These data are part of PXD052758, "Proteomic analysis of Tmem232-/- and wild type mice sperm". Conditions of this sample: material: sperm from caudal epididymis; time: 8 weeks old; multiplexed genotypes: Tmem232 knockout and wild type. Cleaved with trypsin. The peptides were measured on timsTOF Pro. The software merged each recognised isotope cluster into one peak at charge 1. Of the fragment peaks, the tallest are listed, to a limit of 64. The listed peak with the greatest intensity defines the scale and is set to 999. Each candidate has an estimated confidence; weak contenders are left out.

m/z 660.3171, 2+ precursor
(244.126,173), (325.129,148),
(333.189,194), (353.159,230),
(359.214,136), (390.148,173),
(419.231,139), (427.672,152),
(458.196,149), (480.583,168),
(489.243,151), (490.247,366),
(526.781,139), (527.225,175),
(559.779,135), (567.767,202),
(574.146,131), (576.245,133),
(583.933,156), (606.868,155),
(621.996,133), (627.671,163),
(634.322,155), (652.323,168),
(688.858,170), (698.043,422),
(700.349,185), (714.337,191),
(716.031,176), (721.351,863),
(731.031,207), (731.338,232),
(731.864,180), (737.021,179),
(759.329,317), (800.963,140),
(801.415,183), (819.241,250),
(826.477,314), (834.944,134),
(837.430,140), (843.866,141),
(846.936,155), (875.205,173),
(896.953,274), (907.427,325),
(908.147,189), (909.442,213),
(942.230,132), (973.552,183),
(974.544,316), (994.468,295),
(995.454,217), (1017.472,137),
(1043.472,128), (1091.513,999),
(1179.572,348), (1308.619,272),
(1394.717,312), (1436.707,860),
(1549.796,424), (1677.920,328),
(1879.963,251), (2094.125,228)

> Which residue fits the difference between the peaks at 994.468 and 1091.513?
The gap amounts to 97.045; the matching residue is proline (P) at residue mass 97.053.

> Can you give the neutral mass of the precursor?
1318.620 Da, i.e. (m/z − 1.00728) × 2.

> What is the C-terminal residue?
Lysine (K)

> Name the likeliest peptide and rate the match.
DLPSWSSVDWK
Confidence: 0.99
Lower-ranked matches: none

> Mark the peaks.
333.189	y2
634.322	y5
721.351	y6
907.427	y7
994.468	y8
1091.513	y9

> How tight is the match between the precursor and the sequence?
The theoretical m/z is 660.3170, which gives an error of +0.2 ppm.

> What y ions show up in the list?
y2, y5, y6, y7, y8 and y9.

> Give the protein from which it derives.
F-box only protein 4 (Fbxo4, Q8CHQ0), residues 104 to 114.